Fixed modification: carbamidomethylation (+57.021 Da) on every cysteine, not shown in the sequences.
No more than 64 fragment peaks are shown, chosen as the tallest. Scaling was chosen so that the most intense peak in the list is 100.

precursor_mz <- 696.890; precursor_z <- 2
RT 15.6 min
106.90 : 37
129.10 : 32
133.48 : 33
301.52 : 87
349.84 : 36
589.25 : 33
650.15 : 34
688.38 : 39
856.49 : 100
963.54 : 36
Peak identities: 856.49: y8 | 129.10: y1-H2O | 688.38: p-NH3++
Candidates, best first:
1. KGDHVTGAVRQPK, probability 0.60

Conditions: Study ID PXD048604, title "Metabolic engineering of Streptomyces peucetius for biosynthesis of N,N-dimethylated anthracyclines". Sample: Streptomyces peucetius subsp. caesius. Protein digestion was performed with trypsin. Measured on Q Exactive HF (HCD).